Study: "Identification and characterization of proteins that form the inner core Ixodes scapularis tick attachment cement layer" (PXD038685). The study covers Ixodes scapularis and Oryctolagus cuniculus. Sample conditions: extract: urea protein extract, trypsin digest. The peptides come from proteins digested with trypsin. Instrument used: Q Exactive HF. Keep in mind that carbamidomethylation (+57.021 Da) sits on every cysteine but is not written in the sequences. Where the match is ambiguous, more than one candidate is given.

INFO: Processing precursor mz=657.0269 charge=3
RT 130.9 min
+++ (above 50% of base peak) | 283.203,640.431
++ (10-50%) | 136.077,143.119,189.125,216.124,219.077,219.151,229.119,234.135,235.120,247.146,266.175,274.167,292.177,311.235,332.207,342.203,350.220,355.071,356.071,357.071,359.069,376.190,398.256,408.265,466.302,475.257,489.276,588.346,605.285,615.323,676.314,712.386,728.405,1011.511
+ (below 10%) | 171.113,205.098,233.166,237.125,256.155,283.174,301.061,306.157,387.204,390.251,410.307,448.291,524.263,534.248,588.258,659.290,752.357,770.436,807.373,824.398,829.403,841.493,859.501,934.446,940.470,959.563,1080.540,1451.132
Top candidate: VFLDLLSAVANNPHAAFGL [confident]
PTMs: none; Bonds covered: 9 of 18; From protein: Putative vitellogenin-2 (A0A4D5RGL4); Position in protein: 386-404; Taxon: Ixodes scapularis; Termini: one end was not made by the enzyme; Stretches of unproven order: V1-F2, L3-D4, L6-A8, H14-F17, G18-L19
Assignments: 189.13: y2, 219.15: a2, 247.15: b2, 712.39: y7, 615.32: y6, 1011.51: y10, 376.19: internal-FLD, 588.35: b5, 342.20: internal-LDL, 475.26: b4, 489.28: internal-FLDL, 940.47: y9, 306.16: internal-PHA, 841.49: b8-H2O, 524.26: internal-PHAAF, 859.50: b8, 171.11: y2-H2O